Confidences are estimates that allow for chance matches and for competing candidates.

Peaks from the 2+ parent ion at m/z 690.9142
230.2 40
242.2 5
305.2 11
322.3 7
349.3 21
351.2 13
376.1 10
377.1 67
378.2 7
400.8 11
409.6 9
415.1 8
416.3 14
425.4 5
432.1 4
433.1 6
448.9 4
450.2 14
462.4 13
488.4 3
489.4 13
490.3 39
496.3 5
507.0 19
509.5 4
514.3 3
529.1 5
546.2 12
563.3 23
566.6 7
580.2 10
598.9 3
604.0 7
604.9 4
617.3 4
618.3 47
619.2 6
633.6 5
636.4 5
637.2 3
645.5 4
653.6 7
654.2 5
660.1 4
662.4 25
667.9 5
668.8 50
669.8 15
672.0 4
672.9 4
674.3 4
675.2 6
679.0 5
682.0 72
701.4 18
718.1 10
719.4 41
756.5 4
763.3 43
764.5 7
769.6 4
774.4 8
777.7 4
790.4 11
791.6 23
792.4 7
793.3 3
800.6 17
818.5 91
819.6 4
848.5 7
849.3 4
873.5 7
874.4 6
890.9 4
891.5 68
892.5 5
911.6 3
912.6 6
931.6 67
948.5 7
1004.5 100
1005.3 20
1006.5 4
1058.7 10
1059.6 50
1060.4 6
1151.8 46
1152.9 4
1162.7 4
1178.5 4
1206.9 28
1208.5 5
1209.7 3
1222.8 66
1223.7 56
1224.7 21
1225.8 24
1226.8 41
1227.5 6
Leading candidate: (tmt)-FLQTVLQFR
Match confidence: high
Also possible: nothing close
Mods: a TMT 6/10/11-plex tag on the N-terminus
Explained intensity: 52%
Cleavages seen: 7 of 8
From protein: alpha-amylase (PAPYR_9647, A0ABQ8U9J2)
Residues: 366-374
Protein's organism: Paratrimastix pyriformis
Precursor neutral mass: 1379.814 Da
Peak annotations:
ion	m/z
y2	322.3
y3	450.2
y4	563.3
y5	662.4
y6	763.3
y7	891.5
y8	1004.5
b1	377.1
b2	490.3
b3	618.3
b4	719.4
b5	818.5
b6	931.6
b7	1059.6
y4-NH3	546.2
y7-H2O	873.5
b4-H2O	701.4
a1	349.3
a2	462.4
a5	790.4
p-H2O^2	682.0
b1 13C	378.2
b3 13C	619.2
y6 13C	764.5
b5 13C	819.6
y7 13C	892.5
b7 13C	1060.4

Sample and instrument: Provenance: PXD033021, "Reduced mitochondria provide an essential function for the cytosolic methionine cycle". Taxonomy: Paratrimastix pyriformis. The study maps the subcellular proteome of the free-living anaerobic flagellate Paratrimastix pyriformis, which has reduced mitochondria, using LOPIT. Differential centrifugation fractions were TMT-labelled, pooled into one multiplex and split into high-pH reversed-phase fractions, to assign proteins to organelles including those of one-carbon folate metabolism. Conditions of this sample: material: cells; tmt channels: differential centrifugation subcellular fractions (LOPIT). Enzyme: trypsin. Instrument used: Orbitrap Fusion. Fragmentation used: CID. Fragments were measured at unit resolution, so match them within 0.5 m/z.